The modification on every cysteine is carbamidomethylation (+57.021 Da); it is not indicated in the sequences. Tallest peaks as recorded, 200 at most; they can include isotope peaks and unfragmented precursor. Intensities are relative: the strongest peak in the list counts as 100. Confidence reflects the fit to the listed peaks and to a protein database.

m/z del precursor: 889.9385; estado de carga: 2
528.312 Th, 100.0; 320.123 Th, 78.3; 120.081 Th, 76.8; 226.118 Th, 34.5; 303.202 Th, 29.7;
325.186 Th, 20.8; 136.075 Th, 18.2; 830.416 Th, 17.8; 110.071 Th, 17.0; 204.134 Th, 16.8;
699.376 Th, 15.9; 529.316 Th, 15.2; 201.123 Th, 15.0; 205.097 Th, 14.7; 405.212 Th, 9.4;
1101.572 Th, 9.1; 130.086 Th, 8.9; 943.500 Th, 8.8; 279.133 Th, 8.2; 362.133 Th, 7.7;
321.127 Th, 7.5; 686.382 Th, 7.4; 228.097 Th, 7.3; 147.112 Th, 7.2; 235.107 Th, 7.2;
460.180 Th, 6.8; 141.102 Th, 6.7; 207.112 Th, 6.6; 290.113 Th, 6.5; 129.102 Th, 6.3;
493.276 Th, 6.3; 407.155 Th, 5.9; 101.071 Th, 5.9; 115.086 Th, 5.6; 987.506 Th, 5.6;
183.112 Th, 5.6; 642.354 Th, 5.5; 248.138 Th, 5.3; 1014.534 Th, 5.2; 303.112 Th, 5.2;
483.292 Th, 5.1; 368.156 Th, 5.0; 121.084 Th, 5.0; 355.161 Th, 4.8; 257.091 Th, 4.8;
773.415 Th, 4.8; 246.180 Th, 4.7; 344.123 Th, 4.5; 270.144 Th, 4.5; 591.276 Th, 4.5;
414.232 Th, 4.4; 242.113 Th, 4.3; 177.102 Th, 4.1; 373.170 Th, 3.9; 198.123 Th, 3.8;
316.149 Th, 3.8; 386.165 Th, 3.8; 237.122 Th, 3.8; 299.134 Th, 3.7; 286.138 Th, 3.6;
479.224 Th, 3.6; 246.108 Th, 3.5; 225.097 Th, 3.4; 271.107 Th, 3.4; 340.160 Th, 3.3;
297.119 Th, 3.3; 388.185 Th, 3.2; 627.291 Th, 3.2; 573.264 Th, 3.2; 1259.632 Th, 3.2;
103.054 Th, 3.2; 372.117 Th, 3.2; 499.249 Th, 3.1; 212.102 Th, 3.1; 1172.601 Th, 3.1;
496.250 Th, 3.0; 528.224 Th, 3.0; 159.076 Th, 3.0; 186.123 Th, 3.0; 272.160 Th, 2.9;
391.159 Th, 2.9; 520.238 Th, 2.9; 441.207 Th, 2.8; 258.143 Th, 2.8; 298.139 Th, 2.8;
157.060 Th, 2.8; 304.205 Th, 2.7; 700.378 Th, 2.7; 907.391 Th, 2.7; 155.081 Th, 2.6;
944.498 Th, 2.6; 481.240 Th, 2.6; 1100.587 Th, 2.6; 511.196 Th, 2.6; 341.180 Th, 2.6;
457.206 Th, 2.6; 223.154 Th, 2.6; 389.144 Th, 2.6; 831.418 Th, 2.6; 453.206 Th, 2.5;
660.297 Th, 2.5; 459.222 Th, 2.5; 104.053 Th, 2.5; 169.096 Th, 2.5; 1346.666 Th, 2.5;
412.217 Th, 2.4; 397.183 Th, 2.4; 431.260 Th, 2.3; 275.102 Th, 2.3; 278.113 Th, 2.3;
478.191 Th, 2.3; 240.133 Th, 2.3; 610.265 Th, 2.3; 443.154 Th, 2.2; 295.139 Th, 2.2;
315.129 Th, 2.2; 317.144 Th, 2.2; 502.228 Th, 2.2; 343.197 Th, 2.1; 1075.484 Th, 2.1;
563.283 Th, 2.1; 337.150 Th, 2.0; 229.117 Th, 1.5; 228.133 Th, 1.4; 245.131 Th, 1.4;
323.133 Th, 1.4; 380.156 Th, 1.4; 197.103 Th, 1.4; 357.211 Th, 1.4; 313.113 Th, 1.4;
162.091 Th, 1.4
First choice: unknown
Measured neutral mass: 1777.862 Da

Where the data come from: Source species: Rattus norvegicus. Recorded for this sample: method: nanoLC-MS/MS, data-dependent acquisition, label-free. Protease used: trypsin.